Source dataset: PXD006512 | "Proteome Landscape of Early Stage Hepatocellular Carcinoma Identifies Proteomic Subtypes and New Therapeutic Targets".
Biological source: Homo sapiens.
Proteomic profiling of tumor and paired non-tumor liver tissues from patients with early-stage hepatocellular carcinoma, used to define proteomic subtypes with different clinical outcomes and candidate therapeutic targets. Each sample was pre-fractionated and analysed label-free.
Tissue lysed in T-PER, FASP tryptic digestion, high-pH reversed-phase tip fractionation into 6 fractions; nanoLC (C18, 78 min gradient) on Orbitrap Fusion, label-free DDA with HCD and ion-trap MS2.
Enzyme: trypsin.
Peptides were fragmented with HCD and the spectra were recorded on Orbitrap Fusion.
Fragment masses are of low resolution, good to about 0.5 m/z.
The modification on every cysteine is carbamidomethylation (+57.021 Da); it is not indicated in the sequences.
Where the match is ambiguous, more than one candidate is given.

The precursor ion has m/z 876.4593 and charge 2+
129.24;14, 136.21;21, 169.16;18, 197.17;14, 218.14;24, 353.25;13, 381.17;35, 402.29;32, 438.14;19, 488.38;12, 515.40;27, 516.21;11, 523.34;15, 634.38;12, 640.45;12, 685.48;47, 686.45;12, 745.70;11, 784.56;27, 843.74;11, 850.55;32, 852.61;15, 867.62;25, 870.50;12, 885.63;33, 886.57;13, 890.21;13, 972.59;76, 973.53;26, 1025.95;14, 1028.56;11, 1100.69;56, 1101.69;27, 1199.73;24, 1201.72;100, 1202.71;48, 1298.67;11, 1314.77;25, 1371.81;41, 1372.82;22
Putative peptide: CGYGLTQSTVGIIGLGR
Confidence: very strong, 99%
Theoretical neutral mass: 1750.9036 Da
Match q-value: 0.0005
From protein: Glyoxylate reductase/hydroxypyruvate reductase (GRHPR, Q9UBQ7)
Location: 147-163
Taxon: Homo sapiens
Neutral mass: 1750.904 Da
Residues whose order the peaks leave open: C1-G2, G11-I12, G14-R17
Peak identities: y4 = 402.29, y5 = 515.40, y7 = 685.48, y8 = 784.56, y9 = 885.63, y10 = 972.59, y11 = 1100.69, y12 = 1201.72, y13 = 1314.77, y14 = 1371.81, b2 = 218.14, b3 = 381.17, b4 = 438.14, b6-H2O = 634.38, a3 = 353.25, a5 = 523.34, imm. Y = 136.21, y5 isotope = 516.21, y9 isotope = 886.57, y10 isotope = 973.53, y11 isotope = 1101.69, y12 isotope = 1202.71, y14 isotope = 1372.82